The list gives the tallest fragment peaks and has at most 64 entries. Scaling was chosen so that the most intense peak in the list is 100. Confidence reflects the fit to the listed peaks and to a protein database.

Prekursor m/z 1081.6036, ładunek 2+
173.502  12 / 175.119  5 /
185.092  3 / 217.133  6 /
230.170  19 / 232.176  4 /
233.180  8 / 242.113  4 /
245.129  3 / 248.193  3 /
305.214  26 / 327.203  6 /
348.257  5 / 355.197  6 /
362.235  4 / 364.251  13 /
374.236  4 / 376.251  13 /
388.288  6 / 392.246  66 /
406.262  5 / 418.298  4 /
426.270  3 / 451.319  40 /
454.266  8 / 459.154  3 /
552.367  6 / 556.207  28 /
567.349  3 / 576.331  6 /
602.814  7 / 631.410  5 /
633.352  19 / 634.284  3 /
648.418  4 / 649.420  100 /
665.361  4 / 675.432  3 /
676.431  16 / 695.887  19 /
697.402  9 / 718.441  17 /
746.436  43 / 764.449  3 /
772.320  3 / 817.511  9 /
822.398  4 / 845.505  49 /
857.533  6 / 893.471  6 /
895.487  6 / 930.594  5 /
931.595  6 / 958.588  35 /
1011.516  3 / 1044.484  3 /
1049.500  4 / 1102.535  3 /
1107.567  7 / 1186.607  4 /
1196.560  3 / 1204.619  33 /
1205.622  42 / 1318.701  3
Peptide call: (+304.21)-SPSGLVLPPDMDPTK(+304.21)
Reliability: 99%
PTMs: a TMTpro tag on the N-terminus and a TMTpro tag on K15
Molecular formula: C84[13C]14H162N18[15N]4O29S
Mass error: -1.1 ppm
Bonds covered: 12 of 14
Protein: Sorbin and SH3 domain containing 1 (Sorbs1, A0ABK0LDC1)
Taxon: Rattus norvegicus
Observed mass: 2161.193 Da
Residues the ladder does not order: P2-S3, P9-D10
Matched peaks:
173.502  12 none / 175.119  5 none /
185.092  3 internal-PS / 217.133  6 none /
230.170  19 none / 232.176  4 none /
233.180  8 none / 242.113  4 internal-PSG /
245.129  3 none / 248.193  3 none /
305.214  26 cleaved tag / 327.203  6 none /
348.257  5 none / 355.197  6 internal-PSGL /
362.235  4 none / 364.251  13 a1 /
374.236  4 none / 376.251  13 none /
388.288  6 none / 392.246  66 b1 /
406.262  5 none / 418.298  4 none /
426.270  3 none / 451.319  40 y1 /
454.266  8 internal-PSGLV / 459.154  3 internal-PDMD /
552.367  6 y2 / 556.207  28 internal-PPDMD /
567.349  3 internal-PSGLVL / 576.331  6 b3 /
602.814  7 y8 2+ / 631.410  5 y3-H2O /
633.352  19 b4 / 634.284  3 none /
648.418  4 none / 649.420  100 y3 /
665.361  4 none / 675.432  3 none /
676.431  16 none / 695.887  19 none /
697.402  9 none / 718.441  17 a5 /
746.436  43 b5 / 764.449  3 y4 /
772.320  3 none / 817.511  9 a6 /
822.398  4 none / 845.505  49 b6 /
857.533  6 none / 893.471  6 none /
895.487  6 y5 / 930.594  5 a7 /
931.595  6 a7 iso1 / 958.588  35 b7 /
1011.516  3 none / 1044.484  3 none /
1049.500  4 none / 1102.535  3 none /
1107.567  7 y7 / 1186.607  4 y8-H2O /
1196.560  3 none / 1204.619  33 y8 /
1205.622  42 y8 iso1 / 1318.701  3 none

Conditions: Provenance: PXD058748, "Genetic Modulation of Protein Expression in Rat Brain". The material is from Rattus norvegicus. Recorded for this sample: material: whole brain. Peptides were produced with trypsin as the protease. Acquisition details: instrument Orbitrap Fusion, fragmentation HCD.